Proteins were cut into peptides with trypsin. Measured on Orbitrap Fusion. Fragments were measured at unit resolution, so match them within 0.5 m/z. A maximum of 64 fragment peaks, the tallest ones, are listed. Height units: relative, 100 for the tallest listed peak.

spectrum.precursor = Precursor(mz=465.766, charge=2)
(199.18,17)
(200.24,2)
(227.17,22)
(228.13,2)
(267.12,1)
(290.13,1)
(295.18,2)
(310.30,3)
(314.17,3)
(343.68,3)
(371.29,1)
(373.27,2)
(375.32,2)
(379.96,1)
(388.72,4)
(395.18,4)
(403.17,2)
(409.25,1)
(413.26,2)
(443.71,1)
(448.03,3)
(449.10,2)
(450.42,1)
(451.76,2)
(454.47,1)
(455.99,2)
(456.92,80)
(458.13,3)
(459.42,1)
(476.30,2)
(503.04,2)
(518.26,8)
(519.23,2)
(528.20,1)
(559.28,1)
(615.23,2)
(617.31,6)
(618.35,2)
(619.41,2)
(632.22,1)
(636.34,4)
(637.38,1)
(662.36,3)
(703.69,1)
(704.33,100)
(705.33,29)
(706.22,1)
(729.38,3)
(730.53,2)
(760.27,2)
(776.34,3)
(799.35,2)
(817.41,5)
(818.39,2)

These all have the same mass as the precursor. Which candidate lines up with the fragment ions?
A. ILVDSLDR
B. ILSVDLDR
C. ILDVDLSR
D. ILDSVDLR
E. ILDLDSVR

Pick B, ILSVDLDR. A count of matched b and y ions gives 7 for A, 11 for B, 6 for C, 7 for D and 6 for E.

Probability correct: 99%
What each peak is:
- a2, 199.18
- b2, 227.17
- b3, 314.17
- b4-H2O, 395.18
- b4, 413.26
- precursor-H2O^2+, 456.92
- y4, 518.26
- y4 isotope, 519.23
- y5, 617.31
- y5 isotope, 618.35
- y6, 704.33
- y6 isotope, 705.33
- y7-H2O, 799.35
- y7, 817.41
- y7 isotope, 818.39